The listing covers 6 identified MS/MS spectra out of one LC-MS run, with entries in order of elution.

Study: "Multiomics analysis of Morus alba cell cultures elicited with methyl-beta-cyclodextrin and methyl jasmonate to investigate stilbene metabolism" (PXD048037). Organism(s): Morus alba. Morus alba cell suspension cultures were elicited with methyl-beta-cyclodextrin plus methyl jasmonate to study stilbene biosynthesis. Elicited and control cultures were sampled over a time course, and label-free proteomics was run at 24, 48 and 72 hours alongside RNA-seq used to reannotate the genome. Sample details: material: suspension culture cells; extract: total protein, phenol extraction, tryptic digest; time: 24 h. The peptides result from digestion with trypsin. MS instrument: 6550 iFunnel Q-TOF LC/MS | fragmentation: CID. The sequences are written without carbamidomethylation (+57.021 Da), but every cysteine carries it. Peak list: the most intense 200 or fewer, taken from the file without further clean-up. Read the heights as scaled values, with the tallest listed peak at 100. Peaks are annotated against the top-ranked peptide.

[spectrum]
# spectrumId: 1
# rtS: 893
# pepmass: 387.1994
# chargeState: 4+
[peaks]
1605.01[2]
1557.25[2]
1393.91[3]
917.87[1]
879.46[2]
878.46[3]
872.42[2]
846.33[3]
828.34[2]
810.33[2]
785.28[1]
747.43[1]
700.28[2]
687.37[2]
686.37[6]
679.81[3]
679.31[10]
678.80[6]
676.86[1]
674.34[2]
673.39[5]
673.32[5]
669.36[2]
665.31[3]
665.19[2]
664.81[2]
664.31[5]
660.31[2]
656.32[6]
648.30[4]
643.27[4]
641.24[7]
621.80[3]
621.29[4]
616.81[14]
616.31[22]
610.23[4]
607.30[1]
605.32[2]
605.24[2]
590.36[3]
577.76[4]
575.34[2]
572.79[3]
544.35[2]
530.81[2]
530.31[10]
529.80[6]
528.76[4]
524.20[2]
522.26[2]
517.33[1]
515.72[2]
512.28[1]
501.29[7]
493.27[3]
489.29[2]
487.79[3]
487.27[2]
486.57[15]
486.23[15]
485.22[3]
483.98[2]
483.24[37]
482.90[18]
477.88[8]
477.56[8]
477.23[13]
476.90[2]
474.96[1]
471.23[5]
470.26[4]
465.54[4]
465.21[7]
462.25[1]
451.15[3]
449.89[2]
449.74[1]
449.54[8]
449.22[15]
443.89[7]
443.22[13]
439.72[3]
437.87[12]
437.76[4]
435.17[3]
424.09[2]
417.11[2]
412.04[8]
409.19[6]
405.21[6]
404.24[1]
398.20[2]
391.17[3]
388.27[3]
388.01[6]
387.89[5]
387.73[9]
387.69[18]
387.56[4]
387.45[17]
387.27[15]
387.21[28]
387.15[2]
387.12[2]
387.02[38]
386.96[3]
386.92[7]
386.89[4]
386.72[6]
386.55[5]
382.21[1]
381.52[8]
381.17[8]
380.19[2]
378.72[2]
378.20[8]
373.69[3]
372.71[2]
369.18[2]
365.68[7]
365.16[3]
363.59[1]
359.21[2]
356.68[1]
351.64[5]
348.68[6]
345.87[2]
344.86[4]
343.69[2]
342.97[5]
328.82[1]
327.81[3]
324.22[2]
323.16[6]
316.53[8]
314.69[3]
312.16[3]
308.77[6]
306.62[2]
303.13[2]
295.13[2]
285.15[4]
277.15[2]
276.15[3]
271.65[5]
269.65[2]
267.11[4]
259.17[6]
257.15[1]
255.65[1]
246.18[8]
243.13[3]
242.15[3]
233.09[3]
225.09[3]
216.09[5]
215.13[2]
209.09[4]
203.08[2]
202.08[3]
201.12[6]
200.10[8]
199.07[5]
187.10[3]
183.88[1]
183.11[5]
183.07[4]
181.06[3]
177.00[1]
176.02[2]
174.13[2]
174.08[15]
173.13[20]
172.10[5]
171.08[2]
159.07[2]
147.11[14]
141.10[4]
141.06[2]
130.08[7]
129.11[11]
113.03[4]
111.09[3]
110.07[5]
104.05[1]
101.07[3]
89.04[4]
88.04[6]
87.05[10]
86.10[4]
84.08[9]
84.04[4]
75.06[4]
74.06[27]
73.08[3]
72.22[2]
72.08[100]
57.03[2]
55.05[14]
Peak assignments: [(147.11, "y1 +K"), (74.06, "y1(2+)"), (276.15, "y2 +E"), (404.24, "y3 +K"), (517.33, "y4 +L"), (259.17, "y4(2+)"), (747.43, "y6 +TE"), (878.46, "y7 +M"), (572.79, "y9(2+) +EH"), (616.31, "y10(2+) +S"), (673.32, "y11(2+) +N"), (449.22, "y11(3+)"), (482.90, "y12(3+) +T"), (201.12, "b2 +VT"), (314.69, "y5-18(2+)"), (607.30, "y10-18(2+)"), (664.31, "y11-18(2+)"), (183.11, "b2-18"), (391.17, "b7-18(2+)"), (173.13, "a2"), (72.08, "imm V"), (84.04, "imm E-18"), (84.08, "imm K-17"), (86.10, "imm L/I"), (104.05, "imm M"), (110.07, "imm H"), (73.08, "imm V M+1"), (616.81, "y10(2+) M+1"), (664.81, "y11-18(2+) M+1"), (879.46, "y7 M+1")]
Shortlist: {"VTNSEHMTELKEK": "85%"}
Matched intensity: 27% | Cleavages seen: 10 of 12 | Measured neutral mass: 1544.768 Da | Residues the ladder does not order: E5-H6, T8-E9

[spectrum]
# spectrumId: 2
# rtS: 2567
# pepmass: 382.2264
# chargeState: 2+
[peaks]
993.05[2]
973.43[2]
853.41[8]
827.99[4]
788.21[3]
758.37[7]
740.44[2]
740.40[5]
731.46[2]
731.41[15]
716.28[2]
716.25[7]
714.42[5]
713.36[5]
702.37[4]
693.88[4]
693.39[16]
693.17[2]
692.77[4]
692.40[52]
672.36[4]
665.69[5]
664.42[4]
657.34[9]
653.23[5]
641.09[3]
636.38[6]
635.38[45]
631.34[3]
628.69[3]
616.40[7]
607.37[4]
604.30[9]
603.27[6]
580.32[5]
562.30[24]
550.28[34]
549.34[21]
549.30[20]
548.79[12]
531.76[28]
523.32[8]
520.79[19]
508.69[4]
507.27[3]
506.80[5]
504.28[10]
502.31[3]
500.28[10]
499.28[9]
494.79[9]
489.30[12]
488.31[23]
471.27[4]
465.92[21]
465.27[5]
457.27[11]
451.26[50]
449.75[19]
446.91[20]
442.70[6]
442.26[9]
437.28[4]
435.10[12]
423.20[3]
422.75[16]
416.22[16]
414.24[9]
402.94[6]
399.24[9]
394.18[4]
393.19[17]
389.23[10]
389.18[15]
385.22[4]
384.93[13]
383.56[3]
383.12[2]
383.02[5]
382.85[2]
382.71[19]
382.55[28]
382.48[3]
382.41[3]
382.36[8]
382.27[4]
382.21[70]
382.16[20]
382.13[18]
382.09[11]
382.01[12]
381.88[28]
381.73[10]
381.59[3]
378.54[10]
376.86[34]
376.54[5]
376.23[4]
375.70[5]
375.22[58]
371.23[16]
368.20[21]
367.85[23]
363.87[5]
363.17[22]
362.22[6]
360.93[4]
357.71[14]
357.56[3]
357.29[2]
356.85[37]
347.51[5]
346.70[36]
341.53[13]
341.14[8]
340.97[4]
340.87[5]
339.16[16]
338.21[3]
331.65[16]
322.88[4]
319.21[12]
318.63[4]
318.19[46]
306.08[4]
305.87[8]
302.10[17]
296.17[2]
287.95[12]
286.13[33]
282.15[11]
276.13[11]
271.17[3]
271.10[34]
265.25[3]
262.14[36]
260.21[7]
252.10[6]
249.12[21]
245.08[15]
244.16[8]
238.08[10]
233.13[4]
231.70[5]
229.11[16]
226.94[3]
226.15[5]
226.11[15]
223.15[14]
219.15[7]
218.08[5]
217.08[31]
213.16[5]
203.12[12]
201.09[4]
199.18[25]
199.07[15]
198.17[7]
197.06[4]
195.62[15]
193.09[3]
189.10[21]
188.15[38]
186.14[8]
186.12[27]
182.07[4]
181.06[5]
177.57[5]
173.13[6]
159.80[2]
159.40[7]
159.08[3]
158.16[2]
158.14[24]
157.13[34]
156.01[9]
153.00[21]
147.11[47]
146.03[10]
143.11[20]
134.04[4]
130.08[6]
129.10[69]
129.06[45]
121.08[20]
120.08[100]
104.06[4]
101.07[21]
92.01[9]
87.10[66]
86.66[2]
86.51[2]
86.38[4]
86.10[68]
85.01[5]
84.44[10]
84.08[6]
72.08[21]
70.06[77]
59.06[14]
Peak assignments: [(147.11, "y1 +K"), (262.14, "y2 +D"), (375.22, "y3 +L"), (488.31, "y4 +L"), (635.38, "y5 +F"), (318.19, "y5(2+)"), (692.40, "y6 +G"), (346.70, "y6(2+)"), (129.06, "b2 +AG"), (276.13, "b3 +F"), (502.31, "b5 +LL"), (129.10, "y1-18"), (86.10, "imm L/I"), (120.08, "imm F"), (636.38, "y5 M+1")]
Shortlist: {"AGFLLDK": "90%"}
Matched intensity: 23% | Cleavages seen: 6 of 6 | Measured neutral mass: 762.438 Da | Residues the ladder does not order: none

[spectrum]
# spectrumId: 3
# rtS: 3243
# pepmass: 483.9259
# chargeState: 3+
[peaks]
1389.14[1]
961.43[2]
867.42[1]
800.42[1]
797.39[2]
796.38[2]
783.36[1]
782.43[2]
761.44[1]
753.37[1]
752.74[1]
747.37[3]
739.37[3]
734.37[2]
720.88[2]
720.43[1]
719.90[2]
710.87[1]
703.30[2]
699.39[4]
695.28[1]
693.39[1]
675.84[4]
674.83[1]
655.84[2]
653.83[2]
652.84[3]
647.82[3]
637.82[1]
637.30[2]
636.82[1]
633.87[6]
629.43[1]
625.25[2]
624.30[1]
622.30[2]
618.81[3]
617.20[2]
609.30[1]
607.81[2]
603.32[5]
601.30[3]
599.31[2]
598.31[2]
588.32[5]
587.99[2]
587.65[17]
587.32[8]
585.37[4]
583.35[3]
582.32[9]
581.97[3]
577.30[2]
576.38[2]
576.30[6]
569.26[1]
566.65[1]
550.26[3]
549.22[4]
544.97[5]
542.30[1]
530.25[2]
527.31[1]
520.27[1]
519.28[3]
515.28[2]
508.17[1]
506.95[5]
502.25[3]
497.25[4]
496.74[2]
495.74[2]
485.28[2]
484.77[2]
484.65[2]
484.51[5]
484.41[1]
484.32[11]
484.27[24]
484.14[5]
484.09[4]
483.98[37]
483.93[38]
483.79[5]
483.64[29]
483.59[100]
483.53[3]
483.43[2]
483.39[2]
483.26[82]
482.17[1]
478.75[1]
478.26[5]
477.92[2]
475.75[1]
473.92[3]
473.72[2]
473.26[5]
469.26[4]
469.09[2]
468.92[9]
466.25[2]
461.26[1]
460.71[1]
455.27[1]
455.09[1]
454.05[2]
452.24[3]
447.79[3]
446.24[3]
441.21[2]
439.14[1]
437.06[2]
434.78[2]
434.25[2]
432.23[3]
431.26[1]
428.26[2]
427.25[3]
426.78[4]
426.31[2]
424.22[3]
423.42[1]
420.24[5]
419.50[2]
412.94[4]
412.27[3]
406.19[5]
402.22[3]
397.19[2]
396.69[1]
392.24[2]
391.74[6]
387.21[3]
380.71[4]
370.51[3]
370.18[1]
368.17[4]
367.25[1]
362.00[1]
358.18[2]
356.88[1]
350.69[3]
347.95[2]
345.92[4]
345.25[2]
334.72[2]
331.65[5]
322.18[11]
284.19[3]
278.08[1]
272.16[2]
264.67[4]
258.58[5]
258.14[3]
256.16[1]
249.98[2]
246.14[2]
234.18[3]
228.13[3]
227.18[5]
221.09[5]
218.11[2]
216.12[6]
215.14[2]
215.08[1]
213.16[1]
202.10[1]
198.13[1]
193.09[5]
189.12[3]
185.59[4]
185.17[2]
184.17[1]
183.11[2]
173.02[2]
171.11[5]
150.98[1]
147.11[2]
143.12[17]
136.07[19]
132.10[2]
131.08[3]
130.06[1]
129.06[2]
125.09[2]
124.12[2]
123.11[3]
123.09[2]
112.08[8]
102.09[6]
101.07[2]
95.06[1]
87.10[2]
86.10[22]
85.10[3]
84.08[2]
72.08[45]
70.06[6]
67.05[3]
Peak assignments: [(406.19, "y4"), (519.28, "y5 +L"), (576.30, "y6 +G"), (739.37, "y7 +Y"), (370.18, "y7(2+)"), (796.38, "y8 +G"), (867.42, "y9 +A"), (227.18, "b2 +LI"), (284.19, "b3 +G"), (583.35, "b6 +VEA"), (502.25, "y5-17"), (693.39, "b8-18"), (477.92, "precursor-18(3+)"), (478.26, "precursor-17(3+)"), (483.93, "precursor(3+)"), (72.08, "imm V"), (84.08, "imm K-17"), (86.10, "imm L/I"), (136.07, "imm Y"), (87.10, "imm L/I M+1"), (577.30, "y6 M+1")]
Shortlist: {"LIGVEAAGYGLDSGK": "99%"}
Matched intensity: 18% | Cleavages seen: 8 of 14 | Measured neutral mass: 1448.756 Da | Residues the ladder does not order: V4-A6, D12-K15

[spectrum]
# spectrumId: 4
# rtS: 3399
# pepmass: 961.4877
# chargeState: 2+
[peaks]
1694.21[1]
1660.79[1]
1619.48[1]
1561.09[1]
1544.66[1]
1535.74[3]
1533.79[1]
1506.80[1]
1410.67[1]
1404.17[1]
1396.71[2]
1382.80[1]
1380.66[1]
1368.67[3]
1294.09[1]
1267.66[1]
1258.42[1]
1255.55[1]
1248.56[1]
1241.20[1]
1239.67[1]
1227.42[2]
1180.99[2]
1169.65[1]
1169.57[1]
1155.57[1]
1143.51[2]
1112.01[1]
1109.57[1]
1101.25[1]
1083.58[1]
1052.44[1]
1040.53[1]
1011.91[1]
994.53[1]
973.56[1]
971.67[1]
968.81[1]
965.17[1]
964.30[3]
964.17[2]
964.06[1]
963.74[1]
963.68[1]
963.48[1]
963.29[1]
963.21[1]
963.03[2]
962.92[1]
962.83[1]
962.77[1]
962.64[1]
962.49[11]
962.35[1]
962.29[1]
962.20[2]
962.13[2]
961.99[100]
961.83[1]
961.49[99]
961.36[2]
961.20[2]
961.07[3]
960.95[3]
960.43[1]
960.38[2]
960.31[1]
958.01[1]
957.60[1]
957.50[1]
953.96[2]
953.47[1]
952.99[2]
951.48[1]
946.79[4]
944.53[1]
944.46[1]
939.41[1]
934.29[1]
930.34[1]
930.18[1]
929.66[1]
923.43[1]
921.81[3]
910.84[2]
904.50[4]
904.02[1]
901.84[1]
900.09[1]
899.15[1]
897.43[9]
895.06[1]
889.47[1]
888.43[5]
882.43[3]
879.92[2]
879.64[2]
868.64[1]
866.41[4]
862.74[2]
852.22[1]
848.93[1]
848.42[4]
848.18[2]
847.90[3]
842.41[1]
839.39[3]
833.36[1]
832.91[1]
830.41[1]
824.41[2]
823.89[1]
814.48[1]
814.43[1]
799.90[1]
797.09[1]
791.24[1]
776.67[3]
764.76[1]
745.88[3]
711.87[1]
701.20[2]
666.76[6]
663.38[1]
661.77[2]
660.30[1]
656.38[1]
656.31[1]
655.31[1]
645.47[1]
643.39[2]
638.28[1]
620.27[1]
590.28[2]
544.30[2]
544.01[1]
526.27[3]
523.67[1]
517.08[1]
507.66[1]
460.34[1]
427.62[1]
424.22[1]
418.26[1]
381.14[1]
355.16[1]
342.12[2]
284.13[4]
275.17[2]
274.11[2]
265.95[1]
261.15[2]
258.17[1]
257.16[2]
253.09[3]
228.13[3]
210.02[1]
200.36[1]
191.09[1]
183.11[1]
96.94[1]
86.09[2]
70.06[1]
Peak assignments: [(275.17, "y2 +QK"), (526.27, "y4 +HN"), (655.31, "y5 +E"), (882.43, "y7 +NL"), (847.90, "y13(2+)"), (228.13, "b2 +NL"), (814.43, "b6"), (1040.53, "b8 +PE"), (1267.66, "b10 +NL"), (1396.71, "b11 +E"), (1533.79, "b12 +H"), (824.41, "b13(2+) +N"), (888.43, "b14(2+) +Q"), (257.16, "y2-18"), (638.28, "y5-17"), (839.39, "y13-17(2+)"), (879.92, "b14-17(2+)"), (1239.67, "a10"), (952.99, "precursor-17(2+)"), (961.49, "precursor(2+)"), (70.06, "imm P"), (961.99, "precursor(2+) M+1")]
Shortlist: {"NLPWFRPENLEHNQK": "99%"}
Matched intensity: 55% | Cleavages seen: 8 of 14 | Measured neutral mass: 1920.961 Da | Residues the ladder does not order: N1-L2, P3-R6, P7-E8, N9-L10

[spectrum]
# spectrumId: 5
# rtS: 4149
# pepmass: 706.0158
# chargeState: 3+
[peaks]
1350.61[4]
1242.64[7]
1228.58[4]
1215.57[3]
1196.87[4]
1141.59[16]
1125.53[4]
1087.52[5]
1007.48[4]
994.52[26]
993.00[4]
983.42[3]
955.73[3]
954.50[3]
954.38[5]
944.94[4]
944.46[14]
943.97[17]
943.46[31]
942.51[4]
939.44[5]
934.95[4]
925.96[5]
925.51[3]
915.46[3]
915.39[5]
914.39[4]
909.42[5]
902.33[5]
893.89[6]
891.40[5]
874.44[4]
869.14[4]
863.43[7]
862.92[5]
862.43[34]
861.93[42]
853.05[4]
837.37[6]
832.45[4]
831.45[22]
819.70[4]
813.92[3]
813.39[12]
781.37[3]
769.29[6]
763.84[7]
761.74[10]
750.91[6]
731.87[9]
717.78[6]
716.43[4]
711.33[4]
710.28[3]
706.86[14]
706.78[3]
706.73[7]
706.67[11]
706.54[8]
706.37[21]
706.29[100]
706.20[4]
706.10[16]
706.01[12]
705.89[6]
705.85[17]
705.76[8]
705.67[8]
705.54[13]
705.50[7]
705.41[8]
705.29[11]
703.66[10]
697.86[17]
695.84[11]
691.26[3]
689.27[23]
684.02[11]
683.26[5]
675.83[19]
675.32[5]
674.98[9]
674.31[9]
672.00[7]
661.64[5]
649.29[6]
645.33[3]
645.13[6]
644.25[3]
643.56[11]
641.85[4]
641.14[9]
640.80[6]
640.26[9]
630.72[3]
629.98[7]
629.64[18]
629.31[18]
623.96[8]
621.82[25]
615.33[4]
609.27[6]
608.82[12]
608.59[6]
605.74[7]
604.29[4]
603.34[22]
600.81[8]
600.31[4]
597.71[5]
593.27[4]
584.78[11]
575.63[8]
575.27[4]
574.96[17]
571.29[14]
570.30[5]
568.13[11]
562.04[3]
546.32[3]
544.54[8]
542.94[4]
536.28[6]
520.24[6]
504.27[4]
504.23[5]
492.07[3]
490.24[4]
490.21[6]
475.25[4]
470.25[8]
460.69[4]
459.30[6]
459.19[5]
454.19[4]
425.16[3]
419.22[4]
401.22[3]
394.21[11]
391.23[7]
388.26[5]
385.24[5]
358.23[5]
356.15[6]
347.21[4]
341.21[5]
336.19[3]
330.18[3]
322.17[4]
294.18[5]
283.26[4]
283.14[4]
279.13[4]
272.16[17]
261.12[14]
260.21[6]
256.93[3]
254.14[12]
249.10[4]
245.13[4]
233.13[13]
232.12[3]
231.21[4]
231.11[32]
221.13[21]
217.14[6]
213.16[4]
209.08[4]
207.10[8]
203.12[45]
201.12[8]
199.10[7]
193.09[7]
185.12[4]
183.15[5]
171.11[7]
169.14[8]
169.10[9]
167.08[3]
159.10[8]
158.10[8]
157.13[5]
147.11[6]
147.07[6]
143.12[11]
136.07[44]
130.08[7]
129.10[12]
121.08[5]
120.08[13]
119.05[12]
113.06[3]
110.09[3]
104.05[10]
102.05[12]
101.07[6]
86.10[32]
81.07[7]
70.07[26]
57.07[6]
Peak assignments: [(147.11, "y1 +K"), (294.18, "y2 +F"), (994.52, "y8"), (731.87, "y12(2+)"), (813.39, "y13(2+) +Y"), (861.93, "y14(2+) +P"), (574.96, "y14(3+)"), (943.46, "y15(2+) +Y"), (629.31, "y15(3+)"), (993.00, "y16(2+) +V"), (231.11, "b2 +MV"), (129.10, "y1-18"), (130.08, "y1-17"), (934.95, "y15-17(2+)"), (203.12, "a2"), (706.01, "precursor(3+)"), (70.07, "imm P"), (86.10, "imm L/I"), (104.05, "imm M"), (120.08, "imm F"), (136.07, "imm Y"), (232.12, "b2 M+1"), (629.64, "y15(3+) M+1"), (862.43, "y14(2+) M+1"), (943.97, "y15(2+) M+1")]
Shortlist: {"MVYPYLPEEMRNPTTFK": "90%"}
Matched intensity: 27% | Cleavages seen: 8 of 16 | Measured neutral mass: 2115.026 Da | Residues the ladder does not order: L6-E9, M10-T15
Further peaks fit a co-eluting peptide: AVTFYDLGSAAGLK, charge 2, m/z 706.88; its peaks: b2 171.11, b3 272.16, y4 388.26, y6 546.32, y8 716.43, y9 831.45, y11 1141.59, y12 1242.64

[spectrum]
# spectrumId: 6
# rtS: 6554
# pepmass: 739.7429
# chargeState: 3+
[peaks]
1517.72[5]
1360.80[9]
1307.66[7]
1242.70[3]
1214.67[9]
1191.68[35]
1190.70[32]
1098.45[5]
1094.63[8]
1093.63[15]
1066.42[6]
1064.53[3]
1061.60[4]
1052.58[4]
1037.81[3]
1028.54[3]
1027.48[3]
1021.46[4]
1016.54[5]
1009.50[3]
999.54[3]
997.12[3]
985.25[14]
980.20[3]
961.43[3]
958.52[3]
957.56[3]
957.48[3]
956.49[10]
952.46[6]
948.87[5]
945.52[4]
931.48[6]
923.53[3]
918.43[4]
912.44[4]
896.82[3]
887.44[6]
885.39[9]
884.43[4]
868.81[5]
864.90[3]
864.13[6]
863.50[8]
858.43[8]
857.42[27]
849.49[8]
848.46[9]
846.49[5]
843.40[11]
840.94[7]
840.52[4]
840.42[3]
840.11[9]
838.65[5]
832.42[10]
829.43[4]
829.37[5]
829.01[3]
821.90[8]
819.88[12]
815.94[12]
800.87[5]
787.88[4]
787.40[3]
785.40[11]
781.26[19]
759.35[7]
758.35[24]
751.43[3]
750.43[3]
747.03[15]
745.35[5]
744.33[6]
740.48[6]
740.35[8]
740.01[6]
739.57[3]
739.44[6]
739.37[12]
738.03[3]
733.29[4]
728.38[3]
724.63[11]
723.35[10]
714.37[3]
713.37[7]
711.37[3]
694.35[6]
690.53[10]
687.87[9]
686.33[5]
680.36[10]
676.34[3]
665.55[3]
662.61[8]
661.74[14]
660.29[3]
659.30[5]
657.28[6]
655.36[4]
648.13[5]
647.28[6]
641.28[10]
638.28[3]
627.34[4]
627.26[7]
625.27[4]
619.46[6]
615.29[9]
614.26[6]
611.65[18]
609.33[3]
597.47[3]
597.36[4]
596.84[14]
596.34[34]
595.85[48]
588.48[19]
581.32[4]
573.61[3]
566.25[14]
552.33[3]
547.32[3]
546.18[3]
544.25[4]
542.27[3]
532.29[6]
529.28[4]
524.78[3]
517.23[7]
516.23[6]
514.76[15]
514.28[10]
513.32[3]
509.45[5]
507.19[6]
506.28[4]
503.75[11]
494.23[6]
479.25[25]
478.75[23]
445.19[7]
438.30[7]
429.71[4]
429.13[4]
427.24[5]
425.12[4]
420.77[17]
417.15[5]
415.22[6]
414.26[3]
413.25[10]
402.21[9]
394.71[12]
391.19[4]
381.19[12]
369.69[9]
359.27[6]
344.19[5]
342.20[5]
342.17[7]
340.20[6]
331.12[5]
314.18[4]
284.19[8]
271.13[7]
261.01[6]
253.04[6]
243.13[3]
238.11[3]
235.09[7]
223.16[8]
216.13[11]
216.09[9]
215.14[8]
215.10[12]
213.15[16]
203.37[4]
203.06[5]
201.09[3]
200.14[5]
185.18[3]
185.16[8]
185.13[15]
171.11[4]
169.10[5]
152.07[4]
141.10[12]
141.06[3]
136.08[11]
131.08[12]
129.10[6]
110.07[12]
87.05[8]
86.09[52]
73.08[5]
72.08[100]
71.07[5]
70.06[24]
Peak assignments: [(359.27, "y3 +LVK"), (750.43, "y6 +YLD"), (1093.63, "y9 +PFV"), (547.32, "y9(2+)"), (1190.70, "y10 +P"), (595.85, "y10(2+)"), (1360.80, "y12 +VA"), (1052.58, "y19(2+)"), (243.13, "b2 +LE"), (445.19, "b4 +SD"), (544.25, "b5 +V"), (659.30, "b6 +D"), (758.35, "b7 +V"), (857.42, "b8 +V"), (956.49, "b9 +V"), (129.10, "y1-18"), (641.28, "b6-18"), (215.14, "a2"), (829.43, "a8"), (70.06, "imm P"), (72.08, "imm V"), (86.09, "imm L/I"), (136.08, "imm Y"), (71.07, "imm P M+1"), (73.08, "imm V M+1"), (751.43, "y6 M+1"), (759.35, "b7 M+1"), (1094.63, "y9 M+1")]
Shortlist: {"LESDVDVVVAPPFVYLDLVK": "90%"}
Matched intensity: 27% | Cleavages seen: 12 of 19 | Measured neutral mass: 2216.207 Da | Residues the ladder does not order: S3-D4, P12-V14, Y15-D17, L18-K20